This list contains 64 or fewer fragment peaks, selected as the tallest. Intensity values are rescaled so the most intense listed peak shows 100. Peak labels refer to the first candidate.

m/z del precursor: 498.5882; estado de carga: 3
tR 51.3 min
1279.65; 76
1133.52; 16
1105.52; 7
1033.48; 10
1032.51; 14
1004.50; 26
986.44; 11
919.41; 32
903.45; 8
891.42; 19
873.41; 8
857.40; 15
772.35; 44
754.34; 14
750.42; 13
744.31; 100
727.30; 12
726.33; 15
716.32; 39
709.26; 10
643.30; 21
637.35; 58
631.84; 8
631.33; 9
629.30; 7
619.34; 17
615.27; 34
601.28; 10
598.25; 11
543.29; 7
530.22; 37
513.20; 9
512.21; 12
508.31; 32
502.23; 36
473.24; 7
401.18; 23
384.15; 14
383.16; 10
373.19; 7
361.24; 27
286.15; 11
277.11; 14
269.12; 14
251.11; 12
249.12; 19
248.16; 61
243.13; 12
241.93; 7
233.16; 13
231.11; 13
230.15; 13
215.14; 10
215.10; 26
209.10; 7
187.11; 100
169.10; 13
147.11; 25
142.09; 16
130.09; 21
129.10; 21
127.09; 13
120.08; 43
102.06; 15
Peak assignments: immonium E 102.06 | immonium F 120.08 | y1-H2O+ 129.10 | y1-NH3+ 130.09 | y1+ 147.11 | a2+ 187.11 | b2+ 215.10 | int(IT) 215.14 | y2-H2O+ 230.15 | int(EI) 243.13 | y2+ 248.16 | int(ER) 286.15 | y3+ 361.24 | int(ERD-H2O) 383.16 | int(ERD) 401.18 | y4+ 508.31 | int(ERDE) 530.22 | b5-NH3+ 598.25 | b5+ 615.27 | y5-H2O+ 619.34 | y10-H2O++ 631.33 | y5+ 637.35 | a6+ 716.32 | b6-NH3+ 727.30 | b6+ 744.31 | b7+ 857.40 | b8+ 986.44 | a9+ 1105.52 | b9+ 1133.52 | y10+ 1279.65
Candidate: DVERDEIEFITK
Reliability: 0.99
Lower-ranked matches: none close
Monoisotopic mass: 1492.7409 Da | Intensity explained: 64% | Bonds covered: 8 of 11 | Residues whose order the peaks leave open: D1-V2, E3-D5

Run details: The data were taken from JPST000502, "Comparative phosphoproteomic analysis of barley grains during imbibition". The sample: organism: Hordeum vulgare; strain: Golden Promise; material: embryo; extract: phosphopeptide enrichment (HAMMOC, titania). Proteins were digested with trypsin. Instrument: TripleTOF 5600.